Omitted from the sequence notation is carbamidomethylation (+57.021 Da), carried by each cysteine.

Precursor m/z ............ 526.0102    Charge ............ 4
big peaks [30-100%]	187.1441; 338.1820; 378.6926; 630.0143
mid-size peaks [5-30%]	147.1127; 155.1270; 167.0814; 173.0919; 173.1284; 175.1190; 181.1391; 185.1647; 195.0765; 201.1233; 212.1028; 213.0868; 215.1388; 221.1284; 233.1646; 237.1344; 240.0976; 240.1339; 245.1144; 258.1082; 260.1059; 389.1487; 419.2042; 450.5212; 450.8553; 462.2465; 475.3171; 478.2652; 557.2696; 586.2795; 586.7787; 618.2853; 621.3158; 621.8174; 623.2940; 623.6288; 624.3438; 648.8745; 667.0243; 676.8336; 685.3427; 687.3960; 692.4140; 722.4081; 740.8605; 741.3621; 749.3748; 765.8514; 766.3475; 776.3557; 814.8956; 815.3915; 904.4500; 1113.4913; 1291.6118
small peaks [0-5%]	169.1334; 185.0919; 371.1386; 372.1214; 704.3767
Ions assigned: y1 +R 175.1190, y2 +Y 338.1820, y5++ +FRD 378.6926, y8++ +LED 557.2696, y9++ +K 621.3158, y10++ +Q 685.3427, y11++ +Q 749.3748, y12++ +M 814.8956, b2 +TI 215.1388, y10-NH3++ 676.8336, y11-NH3++ 740.8605, a2 187.1441, int. QE-H2O 240.0976, int. QE 258.1082, int. MQ 260.1059, int. QEM-H2O 371.1386, int. QEM 389.1487, int. DFR 419.2042, y9++ isotope 621.8174, y11-NH3++ isotope 741.3621, y12++ isotope 815.3915
Top hit: TIQEMQQKLEDFRDYR isolated at M+1
Estimated probability: 90%
Molecular formula: C90H142N26O30S
Organism: Homo sapiens
Neutral mass: 2100.012 Da (M+1 peak)

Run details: Source species: Homo sapiens. Conditions of this sample: strain: MDA-MB-231; material: conditioned medium (secretome); method: SILAC, Q Exactive. The protein sample was treated with trypsin for digestion. Fragmentation was done with HCD.